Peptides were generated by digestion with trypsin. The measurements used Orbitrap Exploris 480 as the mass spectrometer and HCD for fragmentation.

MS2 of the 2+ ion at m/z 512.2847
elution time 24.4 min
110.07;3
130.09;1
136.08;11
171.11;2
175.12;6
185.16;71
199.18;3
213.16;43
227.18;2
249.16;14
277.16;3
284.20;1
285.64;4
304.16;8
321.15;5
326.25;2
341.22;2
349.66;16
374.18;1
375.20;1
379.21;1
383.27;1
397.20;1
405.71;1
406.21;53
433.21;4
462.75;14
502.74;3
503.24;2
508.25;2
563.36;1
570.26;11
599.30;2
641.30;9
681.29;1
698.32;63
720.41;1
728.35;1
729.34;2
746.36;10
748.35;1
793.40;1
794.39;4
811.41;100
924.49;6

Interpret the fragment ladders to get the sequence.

The precursor's neutral mass is 1022.555 Da, given m/z 512.2847 and charge 2+.

For the y series, read from the C-terminus and start from water plus a proton (19.018):
y1 175.12: +156.10 = R
y2 304.16: +129.04 = E
y3 433.21: +129.05 = E
y4 570.26: +137.05 = H
y5 641.30: +71.04 = A
y6 698.32: +57.02 = G
y7 811.41: +113.09 = L/I
y8 924.49: +113.08 = L/I
MH+ exceeds the last y ion by 99.07, corresponding to V

From the N-terminus, the b series, with one proton (1.007) as its origin:
b2 213.16: +212.15 = perhaps L/I + V (order unknown)
b3 326.25: +113.09 = L/I
b4 383.27: +57.02 = G
b 720.41: +337.14 = a gap, not read here
Taking water and the last b ion from MH+ leaves 285.14 = perhaps E + R, or V + W (order unknown)

Result: VILGAHEER, 1022.551 Da (calculated). Caveat: nothing in these steps tells L from I.

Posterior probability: 99%
Annotation:
110.07 → immonium H
171.11 → internal LG
175.12 → y1
185.16 → a2
199.18 → internal IL-CO
213.16 → b2
227.18 → internal IL
284.20 → internal ILG
285.64 → y4++
304.16 → y2
321.15 → y5++
326.25 → b3
349.66 → y6++
379.21 → internal LGAH
383.27 → b4
397.20 → y7-H2O++
406.21 → y7++
433.21 → y3
462.75 → y8++
570.26 → y4
641.30 → y5
681.29 → y6-NH3
698.32 → y6
720.41 → b7
793.40 → y7-H2O
794.39 → y7-NH3
811.41 → y7
924.49 → y8